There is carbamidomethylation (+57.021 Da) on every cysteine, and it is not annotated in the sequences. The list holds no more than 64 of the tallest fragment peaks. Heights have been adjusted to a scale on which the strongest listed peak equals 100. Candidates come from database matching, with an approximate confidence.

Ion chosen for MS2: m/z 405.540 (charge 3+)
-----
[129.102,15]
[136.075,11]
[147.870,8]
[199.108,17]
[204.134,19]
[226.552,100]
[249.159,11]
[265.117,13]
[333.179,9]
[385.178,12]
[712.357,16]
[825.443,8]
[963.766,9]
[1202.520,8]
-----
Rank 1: PEYIEHIEGK (secure, 99%)
Chemical formula: C55H83N13O18
Calculated monoisotopic mass: 1213.5979 Da
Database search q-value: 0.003
From protein: 4Fe-4S dicluster domain-containing protein (CBS1_01715, A0ABX5QUE9)
Measured neutral mass: 1213.598 Da
Residues the ladder does not order: P1-Y3, E5-H6, G9-K10
Matched peaks: {"129.102": "y1-18", "136.075": "imm Y", "199.108": "a2", "204.134": "y2", "333.179": "y3", "385.178": "b6^2+", "712.357": "y6", "825.443": "y7"}

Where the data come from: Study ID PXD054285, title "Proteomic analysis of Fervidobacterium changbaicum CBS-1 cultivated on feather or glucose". Material from Fervidobacterium changbaicum was analysed. Experimental condition: strain: CBS-1; genome: CP026721. Proteins were cut into peptides with trypsin. Data were collected on Orbitrap Exploris 480.